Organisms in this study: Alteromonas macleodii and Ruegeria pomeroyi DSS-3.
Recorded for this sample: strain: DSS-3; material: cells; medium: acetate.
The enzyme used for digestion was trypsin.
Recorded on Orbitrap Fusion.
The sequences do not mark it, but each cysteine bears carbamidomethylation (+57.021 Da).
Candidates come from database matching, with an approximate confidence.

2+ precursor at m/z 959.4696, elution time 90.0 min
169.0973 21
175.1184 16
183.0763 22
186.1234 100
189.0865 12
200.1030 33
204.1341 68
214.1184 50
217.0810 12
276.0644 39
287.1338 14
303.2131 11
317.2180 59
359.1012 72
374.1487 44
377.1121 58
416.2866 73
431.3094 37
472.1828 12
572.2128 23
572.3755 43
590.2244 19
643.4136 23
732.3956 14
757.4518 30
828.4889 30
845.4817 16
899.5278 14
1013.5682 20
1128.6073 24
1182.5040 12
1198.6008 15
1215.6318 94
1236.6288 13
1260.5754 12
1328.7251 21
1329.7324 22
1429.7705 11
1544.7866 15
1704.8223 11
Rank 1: NVCDTISDNAANAGVVLGK [0.99]
PTMs: only the fixed ones
Elemental formula: C78H132N24O30S
Matched intensity: 81%
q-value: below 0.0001
Peak assignments: 186.1234 a2 | 189.0865 int(DT-CO) | 204.1341 y2 | 214.1184 b2 | 217.0810 int(DT) | 276.0644 int(CD) | 317.2180 y3 | 359.1012 int(CDT-H2O) | 374.1487 b3 | 377.1121 int(CDT) | 416.2866 y4 | 572.2128 b5-H2O | 572.3755 y6 | 590.2244 b5 | 643.4136 y7 | 757.4518 y8 | 828.4889 y9 | 899.5278 y10 | 1013.5682 y11 | 1128.6073 y12 | 1198.6008 y13-NH3 | 1215.6318 y13 | 1328.7251 y14 | 1329.7324 y14 M+1 | 1429.7705 y15 | 1544.7866 y16 | 1704.8223 y17
Probably co-isolated: AQSEGGDDEPAAADARPSDDDIVDAEFEDLGEDKRK, 4+, precursor 959.17. Ions: 200.1030 b2 | 287.1338 b3 | 303.2131 y2 | 431.3094 y3 | 732.3956 y6 | 845.4817 y7 | 1236.6288 y10